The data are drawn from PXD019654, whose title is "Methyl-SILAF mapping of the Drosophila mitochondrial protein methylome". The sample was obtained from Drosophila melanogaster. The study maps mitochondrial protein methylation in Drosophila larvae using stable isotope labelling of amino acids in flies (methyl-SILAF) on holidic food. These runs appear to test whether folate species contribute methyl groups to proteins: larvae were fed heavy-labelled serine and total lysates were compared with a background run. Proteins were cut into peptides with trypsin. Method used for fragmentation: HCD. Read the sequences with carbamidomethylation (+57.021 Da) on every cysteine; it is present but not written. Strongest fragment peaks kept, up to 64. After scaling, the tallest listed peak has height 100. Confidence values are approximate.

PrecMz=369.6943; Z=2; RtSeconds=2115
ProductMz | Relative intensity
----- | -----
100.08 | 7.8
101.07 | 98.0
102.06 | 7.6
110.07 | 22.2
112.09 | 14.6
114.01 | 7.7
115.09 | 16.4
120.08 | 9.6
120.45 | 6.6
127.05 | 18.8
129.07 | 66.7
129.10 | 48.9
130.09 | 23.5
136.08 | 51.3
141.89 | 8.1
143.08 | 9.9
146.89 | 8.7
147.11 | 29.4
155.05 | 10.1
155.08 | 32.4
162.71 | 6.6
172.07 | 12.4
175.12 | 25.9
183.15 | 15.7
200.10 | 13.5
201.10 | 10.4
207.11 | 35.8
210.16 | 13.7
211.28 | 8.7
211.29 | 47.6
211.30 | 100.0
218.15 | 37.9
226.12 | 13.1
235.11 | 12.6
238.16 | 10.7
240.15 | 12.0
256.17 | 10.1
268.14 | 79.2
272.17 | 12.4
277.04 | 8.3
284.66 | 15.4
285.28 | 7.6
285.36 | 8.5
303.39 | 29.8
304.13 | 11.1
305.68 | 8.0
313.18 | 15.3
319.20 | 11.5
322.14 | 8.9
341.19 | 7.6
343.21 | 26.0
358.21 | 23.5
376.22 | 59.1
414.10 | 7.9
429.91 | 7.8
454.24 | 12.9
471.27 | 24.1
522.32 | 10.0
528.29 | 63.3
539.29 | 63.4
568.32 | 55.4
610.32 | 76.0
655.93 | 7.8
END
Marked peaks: 147.11 [y(1)]; 218.15 [y(2)]; 319.20 [y(3)]; 376.22 [y(4)]; 539.29 [y(5)]; 610.32 [y(6)]; 129.07 [b(2)]; 200.10 [b(3)]; 129.10 [y(1)-H2O]; 130.09 [y(1)-NH3]; 358.21 [y(4)-H2O]; 101.07 [a(2)]; 304.13 [internal YGT-H2O]; 322.14 [internal YGT]; 136.08 [immonium Y]
Interpretation: GAAYGTAK [confident]
Monoisotopic mass: 737.3708 Da; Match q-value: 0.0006; Order taken from the database: G1-A2